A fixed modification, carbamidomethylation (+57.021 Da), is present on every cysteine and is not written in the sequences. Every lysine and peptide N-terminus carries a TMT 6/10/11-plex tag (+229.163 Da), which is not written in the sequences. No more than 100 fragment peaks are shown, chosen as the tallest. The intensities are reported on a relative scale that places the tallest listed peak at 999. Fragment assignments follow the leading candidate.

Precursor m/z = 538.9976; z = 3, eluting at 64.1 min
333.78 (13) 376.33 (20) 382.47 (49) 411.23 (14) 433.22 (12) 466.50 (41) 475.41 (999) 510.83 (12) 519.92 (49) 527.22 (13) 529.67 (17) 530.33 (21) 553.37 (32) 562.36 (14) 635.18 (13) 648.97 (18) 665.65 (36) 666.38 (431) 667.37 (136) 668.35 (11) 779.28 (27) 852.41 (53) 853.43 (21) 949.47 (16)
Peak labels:
y8: 852.41
y9 +P: 949.47
y9^2: 475.41
b3 +LPL: 553.37
b4 +L: 666.38
b5^2 +P: 382.47
b4 iso1: 667.37
y8 iso1: 853.43
Likeliest peptide: LPLLPPESPGPLR (fairly confident)
PTMs: only the fixed ones
Mass error: +0.1 ppm
Cleavages seen: 3 of 12
Protein's organism: Homo sapiens
Order not shown by the fragments: L1-L3, P6-R13

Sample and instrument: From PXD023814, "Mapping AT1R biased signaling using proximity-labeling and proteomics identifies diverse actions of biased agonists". Material from Homo sapiens was analysed. Sample conditions: material: cells (streptavidin-enriched proximity-labeled proteins); genotype: doxycycline-inducible AT1R-APEX overexpression; extract: biotin-streptavidin enrichment; method: TMT multiplexed labeling, Orbitrap. The digestion used trypsin. Acquired with CID fragmentation. Fragments were measured at unit resolution, so match them within 0.5 m/z.